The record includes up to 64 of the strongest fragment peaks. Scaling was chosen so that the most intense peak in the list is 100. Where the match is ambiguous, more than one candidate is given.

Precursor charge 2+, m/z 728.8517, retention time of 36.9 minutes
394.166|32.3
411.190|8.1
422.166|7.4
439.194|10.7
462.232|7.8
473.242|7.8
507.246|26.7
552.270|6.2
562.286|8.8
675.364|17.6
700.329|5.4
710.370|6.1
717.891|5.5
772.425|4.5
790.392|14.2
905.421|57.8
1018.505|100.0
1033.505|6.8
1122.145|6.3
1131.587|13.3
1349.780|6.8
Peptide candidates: {"GD[-18.0106]GNILDDLNEATK": "highly likely, 85%"}
PTMs: dehydration on D2; Chemical formula: C60H97N17O25; Calculated mass: 1455.6842 Da; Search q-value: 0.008
What each peak is: b5-NH3 422.166, b5 439.194, b6 552.270, y5 562.286, y6 675.364, y13++ 700.329, y7 790.392, y8 905.421, y9 1018.505, y10 1131.587

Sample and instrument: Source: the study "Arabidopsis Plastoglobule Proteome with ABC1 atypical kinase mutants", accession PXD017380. Source organism: Arabidopsis thaliana. Sample conditions: strain: Col-0; time: 2.5 weeks growth; medium: soil, 16 hour photoperiod. For digestion, trypsin was used. The instrument was Q Exactive.